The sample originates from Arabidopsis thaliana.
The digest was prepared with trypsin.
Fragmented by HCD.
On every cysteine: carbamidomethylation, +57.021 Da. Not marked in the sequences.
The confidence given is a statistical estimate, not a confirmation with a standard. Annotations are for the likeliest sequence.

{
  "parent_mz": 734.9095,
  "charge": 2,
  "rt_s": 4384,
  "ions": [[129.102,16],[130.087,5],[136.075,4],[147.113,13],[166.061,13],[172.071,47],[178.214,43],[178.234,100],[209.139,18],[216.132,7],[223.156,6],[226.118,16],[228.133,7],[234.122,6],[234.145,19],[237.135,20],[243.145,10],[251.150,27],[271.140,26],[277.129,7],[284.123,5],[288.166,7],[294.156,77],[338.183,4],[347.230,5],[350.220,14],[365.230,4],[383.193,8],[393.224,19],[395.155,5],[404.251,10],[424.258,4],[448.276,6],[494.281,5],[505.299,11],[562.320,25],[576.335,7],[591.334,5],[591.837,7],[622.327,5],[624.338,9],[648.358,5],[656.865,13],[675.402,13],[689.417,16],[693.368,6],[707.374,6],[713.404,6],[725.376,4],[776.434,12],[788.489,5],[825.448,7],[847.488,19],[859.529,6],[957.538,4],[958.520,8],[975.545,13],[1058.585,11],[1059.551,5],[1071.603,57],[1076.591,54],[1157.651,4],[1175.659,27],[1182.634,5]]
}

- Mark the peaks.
  147.113 -> y1 | 234.145 -> y2 | 347.230 -> y3 | 404.251 -> y4 | 505.299 -> y5 | 562.320 -> y6 | 675.402 -> y7 | 847.488 -> y9 | 975.545 -> y10 | 1076.591 -> y11 | 1175.659 -> y12 | 656.865 -> y13++ | 294.156 -> b2 | 393.224 -> b3 | 622.327 -> b5 | 693.368 -> b6 | 130.087 -> y1-NH3 | 216.132 -> y2-H2O | 957.538 -> y10-H2O | 958.520 -> y10-NH3 | 1058.585 -> y11-H2O | 1157.651 -> y12-H2O | 648.358 -> y13-NH3++ | 129.102 -> a1 | 365.230 -> a3 | 209.139 -> int HV-CO | 237.135 -> int HV | 338.183 -> int HVT

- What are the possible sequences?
  (carb)-IHVTQATLGTGLSK, 0.90

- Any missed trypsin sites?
  None.

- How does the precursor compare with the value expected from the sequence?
  With a calculated m/z of 734.9095, the error comes to -0.1 ppm.

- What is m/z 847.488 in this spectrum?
  Ion: y9. m/z: 847.488. Corresponds to the last 9 residues (ATLGTGLSK), charge 1+.

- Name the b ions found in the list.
  b2, b3, b5 and b6.